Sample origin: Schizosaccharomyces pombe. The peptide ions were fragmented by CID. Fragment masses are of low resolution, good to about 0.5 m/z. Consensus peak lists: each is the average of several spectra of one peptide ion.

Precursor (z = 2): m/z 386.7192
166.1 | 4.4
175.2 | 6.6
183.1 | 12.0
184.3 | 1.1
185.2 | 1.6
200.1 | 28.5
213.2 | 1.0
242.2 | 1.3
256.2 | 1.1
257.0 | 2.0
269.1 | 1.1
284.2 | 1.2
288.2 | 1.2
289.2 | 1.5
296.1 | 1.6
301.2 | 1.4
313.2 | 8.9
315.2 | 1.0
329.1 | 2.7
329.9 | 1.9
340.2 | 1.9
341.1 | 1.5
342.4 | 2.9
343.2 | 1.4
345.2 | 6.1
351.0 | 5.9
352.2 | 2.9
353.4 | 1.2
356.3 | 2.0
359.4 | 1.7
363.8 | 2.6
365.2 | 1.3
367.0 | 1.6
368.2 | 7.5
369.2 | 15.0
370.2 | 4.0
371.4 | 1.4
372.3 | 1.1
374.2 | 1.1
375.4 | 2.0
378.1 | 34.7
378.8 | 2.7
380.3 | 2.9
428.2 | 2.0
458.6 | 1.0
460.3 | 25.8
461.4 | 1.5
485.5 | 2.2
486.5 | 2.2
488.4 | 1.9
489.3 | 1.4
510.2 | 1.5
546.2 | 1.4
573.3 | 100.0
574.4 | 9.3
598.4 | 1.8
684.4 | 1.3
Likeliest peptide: AQLDGIR
ID confidence: confident, 99%
PTMs: none
Formula: C32H57N11O11
Intensity explained: 69%
Bond coverage: 4 of 6
Protein: Probable clathrin heavy chain (chc1, Q10161)
Organism: Schizosaccharomyces pombe
Assigned peaks: 175.2 (y1) | 183.1 (b2-17) | 200.1 (b2) | 313.2 (b3) | 345.2 (y3) | 378.1 (parent-18^2) | 428.2 (b4) | 460.3 (y4) | 461.4 (y4 isotope) | 573.3 (y5) | 574.4 (y5 isotope)